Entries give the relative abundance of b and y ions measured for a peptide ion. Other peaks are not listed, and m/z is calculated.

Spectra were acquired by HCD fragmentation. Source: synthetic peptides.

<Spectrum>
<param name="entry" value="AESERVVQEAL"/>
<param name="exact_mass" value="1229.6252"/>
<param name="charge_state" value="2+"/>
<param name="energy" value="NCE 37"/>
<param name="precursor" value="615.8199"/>
<mz>132.102 201.087 203.139 287.135 288.119 332.182 336.669 386.203 450.233 460.240 514.754 573.263 672.331 771.400 814.478 899.458 943.521 1028.501 1030.553 1099.538</mz>
<intensity>0.608 0.562 0.391 0.022 0.020 0.022 0.042 0.048 0.076 0.019 0.049 0.389 0.418 0.838 0.058 1.000 0.046 0.973 0.328 0.225</intensity>
<label>"y1" "b2" "y2" "b5^2" "b3" "y3" "b6^2" "b7^2" "b8^2" "y4" "b9^2" "b5" "b6" "b7" "y7" "b8" "y8" "b9" "y9" "b10"</label>
</Spectrum>

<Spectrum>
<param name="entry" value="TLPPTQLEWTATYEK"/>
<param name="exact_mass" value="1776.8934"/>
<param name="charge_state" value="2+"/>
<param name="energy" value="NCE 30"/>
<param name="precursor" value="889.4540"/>
<mz>147.113 215.139 276.155 312.192 439.219 540.266 611.304 638.351 685.335 712.351 733.862 782.388 898.430 1027.473 1140.557 1268.616 1369.663 1466.716 1563.769</mz>
<intensity>0.018 0.016 0.017 0.003 0.013 0.014 0.009 0.002 0.002 0.012 0.038 1.000 0.013 0.017 0.016 0.003 0.008 0.028 0.022</intensity>
<label>"y1" "b2" "y2" "b3" "y3" "y4" "y5" "b6" "y11^2" "y6" "y12^2" "y13^2" "y7" "y8" "y9" "y10" "y11" "y12" "y13"</label>
</Spectrum>

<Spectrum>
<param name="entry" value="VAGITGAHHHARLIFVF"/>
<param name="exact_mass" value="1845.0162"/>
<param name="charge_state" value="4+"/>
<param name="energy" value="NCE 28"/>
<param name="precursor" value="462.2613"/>
<mz>166.086 171.113 228.134 265.155 341.218 491.254 527.964 604.823 661.365 702.886 707.383 717.907 753.410 791.442 1002.588</mz>
<intensity>1.000 0.376 0.141 0.456 0.024 0.075 0.044 0.031 0.082 0.026 0.317 0.181 0.092 0.322 0.033</intensity>
<label>"y1" "b2" "b3" "y2" "b4" "b10^2" "b15^3" "b12^2" "b13^2" "y12^2" "b8" "b14^2" "y13^2" "b15^2" "y8"</label>
</Spectrum>

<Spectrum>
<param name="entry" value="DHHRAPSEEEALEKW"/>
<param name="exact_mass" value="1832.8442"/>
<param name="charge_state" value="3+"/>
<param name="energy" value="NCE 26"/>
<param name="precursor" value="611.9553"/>
<mz>205.097 253.093 273.630 309.149 333.192 357.675 390.152 401.191 462.235 465.712 530.234 546.253 575.319 594.755 609.288 617.290 630.274 644.806 646.356 686.816 722.857 751.337 775.398 791.386 815.384 904.441 930.418 1059.460 1217.568 1259.540</mz>
<intensity>0.367 0.641 0.032 0.059 0.310 0.014 0.071 0.032 0.076 0.097 0.150 0.043 0.068 0.388 0.076 0.086 0.957 0.020 0.093 0.490 0.149 1.000 0.050 0.750 0.287 0.031 0.020 0.011 0.012 0.016</intensity>
<label>"y1" "b2" "b4^2" "b5^2" "y2" "b6^2" "b3" "b7^2" "y3" "b8^2" "b9^2" "b4" "y4" "b10^2" "y10^2" "b5" "b11^2" "y11^2" "y5" "b12^2" "y12^2" "b13^2" "y6" "y13^2" "b14^2" "y7" "b8" "b9" "y10" "b11"</label>
</Spectrum>

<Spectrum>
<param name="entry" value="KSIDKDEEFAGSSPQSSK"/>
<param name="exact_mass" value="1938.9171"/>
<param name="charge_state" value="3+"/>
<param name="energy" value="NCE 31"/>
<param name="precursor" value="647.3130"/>
<mz>147.113 216.134 321.177 329.218 408.709 444.245 473.230 546.288 546.764 582.283 633.320 720.352 777.374 848.411 906.418 945.452 995.479 1092.521</mz>
<intensity>0.132 0.062 0.111 0.055 0.063 0.102 0.114 0.496 0.161 0.122 0.135 0.262 1.000 0.581 0.221 0.124 0.111 0.095</intensity>
<label>"y1" "b2" "y3" "b3" "b7^2" "b4" "b8^2" "y5" "b9^2" "b10^2" "y6" "y7" "y8" "y9" "y17^2" "b8" "y10" "b9"</label>
</Spectrum>

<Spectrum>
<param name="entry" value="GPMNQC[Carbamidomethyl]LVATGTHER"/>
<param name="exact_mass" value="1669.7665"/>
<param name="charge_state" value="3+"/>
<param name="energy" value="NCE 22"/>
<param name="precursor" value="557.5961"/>
<mz>155.081 175.119 286.122 300.148 304.162 350.672 386.191 400.165 435.725 441.220 492.267 528.224 542.268 572.282 599.290 636.312 684.313 688.254 693.333 700.337 748.835 758.853 771.374 801.338 870.443 971.444</mz>
<intensity>0.205 0.051 0.094 0.105 0.026 0.253 0.345 0.050 0.102 0.052 0.031 0.048 0.170 0.298 0.323 0.304 0.097 0.156 1.000 0.458 0.030 0.646 0.660 0.284 0.152 0.129</intensity>
<label>"b2" "y1" "b3" "y5^2" "y2" "y6^2" "y7^2" "b4" "y8^2" "y3" "y9^2" "b5" "y4" "y10^2" "y5" "y11^2" "b13^2" "b6" "y12^2" "y6" "b14^2" "y13^2" "y7" "b7" "y8" "b9"</label>
</Spectrum>

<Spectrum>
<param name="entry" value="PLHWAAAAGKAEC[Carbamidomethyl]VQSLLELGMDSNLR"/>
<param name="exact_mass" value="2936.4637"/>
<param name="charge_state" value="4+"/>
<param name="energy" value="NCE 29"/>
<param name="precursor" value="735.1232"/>
<mz>175.119 211.144 288.203 348.203 368.176 402.246 453.229 489.278 530.933 534.282 559.944 602.317 604.305 605.319 635.333 676.357 678.347 682.332 731.867 735.049 747.394 792.367 795.896 818.431 839.412 875.452 895.954 905.451 932.451 952.496 1017.017 1034.494 1147.578</mz>
<intensity>0.128 0.112 0.046 0.064 0.040 0.038 0.097 0.192 0.101 0.037 0.130 0.045 0.303 0.140 0.078 0.072 0.085 0.083 0.150 0.854 0.091 1.000 0.154 0.106 0.291 0.076 0.298 0.346 0.089 0.171 0.230 0.218 0.084</intensity>
<label>"y1" "b2" "y2" "b3" "y6^2" "y3" "y8^2" "y4" "b15^3" "b4" "b16^3" "b12^2" "y5" "b5" "b18^3" "b6" "b19^3" "b13^2" "b14^2" "b21^3" "b7" "y7" "b15^2" "b8" "b16^2" "b9" "b17^2" "y8" "y16^2" "b18^2" "b19^2" "y9" "y10"</label>
</Spectrum>

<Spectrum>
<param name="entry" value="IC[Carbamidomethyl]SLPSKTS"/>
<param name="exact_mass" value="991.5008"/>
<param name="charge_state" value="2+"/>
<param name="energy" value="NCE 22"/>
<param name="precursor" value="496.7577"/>
<mz>106.050 207.098 260.142 274.122 335.193 361.154 393.713 422.225 440.216 444.236 474.238 519.277 571.291 632.361 658.323 719.393 786.418 879.424 887.466</mz>
<intensity>0.023 0.104 0.021 0.763 0.029 0.232 0.022 0.035 0.269 0.091 0.163 0.960 0.009 0.151 0.015 1.000 0.051 0.183 0.031</intensity>
<label>"y1" "y2" "y5^2" "b2" "y3" "b3" "b7^2" "y4" "y8^2" "b8^2" "b4" "y5" "b5" "y6" "b6" "y7" "b7" "y8" "b8"</label>
</Spectrum>

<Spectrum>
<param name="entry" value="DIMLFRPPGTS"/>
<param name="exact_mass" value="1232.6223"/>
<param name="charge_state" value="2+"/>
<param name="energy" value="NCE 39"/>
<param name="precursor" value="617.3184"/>
<mz>104.052 106.050 207.098 229.118 360.159 361.172 458.225 473.243 614.326 761.394 776.412 874.478 1005.519</mz>
<intensity>0.251 0.209 0.066 1.000 0.206 0.120 0.666 0.050 0.291 0.863 0.052 0.664 0.406</intensity>
<label>"immonium M" "y1" "y2" "b2" "b3" "y4" "y5" "b4" "y6" "y7" "b6" "y8" "y9"</label>
</Spectrum>

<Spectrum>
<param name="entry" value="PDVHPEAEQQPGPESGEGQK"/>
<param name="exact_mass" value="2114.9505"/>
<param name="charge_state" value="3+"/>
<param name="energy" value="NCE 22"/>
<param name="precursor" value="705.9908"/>
<mz>147.113 213.087 312.155 332.193 373.677 416.196 438.198 444.707 449.214 461.235 493.233 502.228 518.257 546.267 557.262 566.257 605.289 614.783 621.291 643.294 675.310 685.813 691.820 721.331 734.332 746.347 756.342 799.858 828.368 831.384 834.379 875.389 888.406 892.890 921.400 985.458 1003.448 1113.517 1131.506 1285.581</mz>
<intensity>0.012 0.008 0.007 0.016 0.005 0.078 0.016 0.006 0.083 0.002 1.000 0.139 0.017 0.003 0.081 0.728 0.026 0.037 0.016 0.091 0.010 0.007 0.004 0.004 0.006 0.018 0.011 0.006 0.002 0.097 0.041 0.045 0.065 0.009 0.002 0.523 0.094 0.016 0.242 0.012</intensity>
<label>"y1" "b2" "b3" "y3" "b7^2" "y8^2" "b8^2" "y9^2" "b4" "y4" "y10^2" "b9^2" "y5" "b5" "y11^2" "b10^2" "y6" "b11^2" "y12^2" "b12^2" "b6" "y13^2" "b13^2" "y14^2" "y7" "b7" "b14^2" "b15^2" "b16^2" "y8" "y16^2" "b8" "y9" "b17^2" "b18^2" "y10" "b9" "y11" "b10" "b12"</label>
</Spectrum>